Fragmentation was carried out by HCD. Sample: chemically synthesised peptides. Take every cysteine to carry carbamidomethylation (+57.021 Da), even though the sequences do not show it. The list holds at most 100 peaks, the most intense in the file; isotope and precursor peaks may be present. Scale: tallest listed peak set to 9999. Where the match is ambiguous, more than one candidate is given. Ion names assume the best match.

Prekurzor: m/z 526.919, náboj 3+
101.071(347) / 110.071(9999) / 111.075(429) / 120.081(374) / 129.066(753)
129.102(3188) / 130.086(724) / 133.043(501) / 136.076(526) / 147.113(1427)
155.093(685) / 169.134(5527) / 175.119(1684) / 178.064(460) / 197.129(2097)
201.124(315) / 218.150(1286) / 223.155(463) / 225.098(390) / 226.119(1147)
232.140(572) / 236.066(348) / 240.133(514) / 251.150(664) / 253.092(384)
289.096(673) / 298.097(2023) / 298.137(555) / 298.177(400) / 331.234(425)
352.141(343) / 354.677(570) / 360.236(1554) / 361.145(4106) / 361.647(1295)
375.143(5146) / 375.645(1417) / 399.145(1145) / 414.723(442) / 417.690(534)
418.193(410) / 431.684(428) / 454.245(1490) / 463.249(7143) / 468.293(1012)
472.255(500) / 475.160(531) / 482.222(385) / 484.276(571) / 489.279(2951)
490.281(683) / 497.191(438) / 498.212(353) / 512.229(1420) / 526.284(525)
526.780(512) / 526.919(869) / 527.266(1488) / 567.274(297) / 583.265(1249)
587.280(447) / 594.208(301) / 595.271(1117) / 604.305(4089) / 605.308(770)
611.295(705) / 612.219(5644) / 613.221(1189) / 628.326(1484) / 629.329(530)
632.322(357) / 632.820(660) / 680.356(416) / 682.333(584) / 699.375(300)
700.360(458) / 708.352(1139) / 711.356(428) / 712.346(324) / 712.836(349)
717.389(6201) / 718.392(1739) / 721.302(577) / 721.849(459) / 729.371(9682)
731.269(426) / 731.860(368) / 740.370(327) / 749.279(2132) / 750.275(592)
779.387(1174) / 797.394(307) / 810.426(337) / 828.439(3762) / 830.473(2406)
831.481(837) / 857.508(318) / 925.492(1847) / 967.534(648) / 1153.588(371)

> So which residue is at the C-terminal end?
Residue: arginine (R).

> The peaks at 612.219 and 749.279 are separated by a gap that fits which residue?
Taking the difference yields 137.060, in agreement with histidine (H), residue mass 137.059.

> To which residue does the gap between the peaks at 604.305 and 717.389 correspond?
They sit 113.084 apart, and that matches leucine or isoleucine (L/I) (residue mass 113.084).

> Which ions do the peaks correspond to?
  110.071 imm(H)
  717.389 y6
  612.219 b5
  375.143 b6++
  604.305 y5
  489.279 y4
  830.473 y7
  749.279 b6
  298.097 b2
  718.392 y6 isotope
  175.119 y1
  360.236 y3
  375.645 b6++ isotope
  613.221 b5 isotope
  526.919 prec+++
  831.481 y7 isotope
  605.308 y5 isotope
  490.281 y4 isotope
  289.096 CQ internal
  251.150 HL internal
  632.820 y11-NH3++
  967.534 y8
  232.140 y2
  475.160 CQAD internal
  133.043 imm(C(cam))
  472.255 y4-NH3
  223.155 HL-CO internal
  700.360 y6-NH3
  587.280 y5-NH3
  497.191 b4
  111.075 imm(H) isotope
  431.684 b7++
  731.269 b6-H2O
  225.098 DH-CO internal
  253.092 DH internal
  1153.588 y10
  632.322 y11-H2O++
  712.836 y12-NH3++
  101.071 imm(Q)
  712.346 y12-H2O++
  594.208 b5-H2O
  699.375 y6-H2O

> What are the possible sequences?
HCQADHLLDEKGR [0.99]